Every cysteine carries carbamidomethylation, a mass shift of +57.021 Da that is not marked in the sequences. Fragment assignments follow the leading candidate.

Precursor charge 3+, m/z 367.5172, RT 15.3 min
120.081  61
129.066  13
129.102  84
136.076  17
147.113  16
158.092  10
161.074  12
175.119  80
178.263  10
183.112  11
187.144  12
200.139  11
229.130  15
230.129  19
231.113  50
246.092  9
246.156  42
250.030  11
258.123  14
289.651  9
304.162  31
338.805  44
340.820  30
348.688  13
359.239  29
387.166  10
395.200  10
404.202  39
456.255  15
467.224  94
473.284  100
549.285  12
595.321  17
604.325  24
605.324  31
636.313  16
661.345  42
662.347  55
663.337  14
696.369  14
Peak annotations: 120.081 is immonium F; 136.076 is immonium Y; 158.092 is y_1-NH3; 175.119 is y_1; 258.123 is b_2-H2O; 289.651 is y_4-NH3²⁺; 304.162 is y_2; 348.688 is y_5²⁺; 387.166 is b_3-H2O; 404.202 is y_6-H2O²⁺; 467.224 is y_3; 595.321 is y_4; 696.369 is y_5
Top hit: QFETKYER [very high]
Mods: none
Monoisotopic mass: 1099.5298 Da
Mass error: -0.0 ppm
Share of listed intensity explained: 36%
Cleavages seen: 5 of 7
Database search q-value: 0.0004
Organism: Mus musculus

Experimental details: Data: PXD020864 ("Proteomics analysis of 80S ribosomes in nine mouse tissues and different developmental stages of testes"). Organism(s): Mus musculus. Recorded for this sample: material: liver; time: adult; extract: 80S ribosome (monosome) proteins. The digestion used trypsin. Fragmentation by HCD; spectra measured on Orbitrap Fusion Lumos.